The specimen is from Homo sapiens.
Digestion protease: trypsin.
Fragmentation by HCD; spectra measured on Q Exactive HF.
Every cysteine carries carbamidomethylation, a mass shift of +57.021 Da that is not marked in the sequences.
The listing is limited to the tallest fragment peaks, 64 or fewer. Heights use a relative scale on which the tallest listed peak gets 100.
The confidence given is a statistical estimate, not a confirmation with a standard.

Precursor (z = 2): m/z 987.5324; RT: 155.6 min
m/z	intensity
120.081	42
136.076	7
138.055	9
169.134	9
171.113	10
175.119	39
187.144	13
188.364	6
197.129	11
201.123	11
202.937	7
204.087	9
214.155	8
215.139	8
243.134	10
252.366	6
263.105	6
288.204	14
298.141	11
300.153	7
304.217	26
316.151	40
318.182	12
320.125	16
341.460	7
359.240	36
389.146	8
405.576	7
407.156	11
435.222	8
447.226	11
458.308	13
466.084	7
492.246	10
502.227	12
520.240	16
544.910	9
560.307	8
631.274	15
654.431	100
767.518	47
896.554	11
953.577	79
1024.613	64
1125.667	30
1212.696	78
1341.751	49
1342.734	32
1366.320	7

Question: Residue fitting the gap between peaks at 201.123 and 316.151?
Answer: Observed difference: 115.028. Matching residue: aspartate (D). Residue mass: 115.027.

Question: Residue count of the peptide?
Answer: Peptide length = 19 residues.

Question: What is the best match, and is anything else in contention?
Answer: LSDFGLESTAGEIPVVAIR
How sure: very high

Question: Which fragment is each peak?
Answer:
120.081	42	imm F
136.076	7	?
138.055	9	?
169.134	9	int. PV-CO
171.113	10	int. GL
175.119	39	y1
187.144	13	?
188.364	6	?
197.129	11	int. PV
201.123	11	b2
202.937	7	?
204.087	9	?
214.155	8	?
215.139	8	int. LE-CO
243.134	10	int. LE
252.366	6	?
263.105	6	int. DF
288.204	14	y2
298.141	11	b3-H2O
300.153	7	int. GLE
304.217	26	?
316.151	40	b3
318.182	12	int. FGL
320.125	16	int. DFG
341.460	7	?
359.240	36	y3
389.146	8	?
405.576	7	?
407.156	11	int. SDFG
435.222	8	?
447.226	11	int. FGLE
458.308	13	y4
466.084	7	?
492.246	10	a5
502.227	12	b5-H2O
520.240	16	b5
544.910	9	?
560.307	8	?
631.274	15	?
654.431	100	y6
767.518	47	y7
896.554	11	y8
953.577	79	y9
1024.613	64	y10
1125.667	30	y11
1212.696	78	y12
1341.751	49	y13
1342.734	32	?
1366.320	7	?

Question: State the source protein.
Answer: Protein disulfide-isomerase A3 (PDIA3, P30101), residues 311 to 329.

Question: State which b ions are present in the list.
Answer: b2, b3 and b5.

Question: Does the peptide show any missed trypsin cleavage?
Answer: No.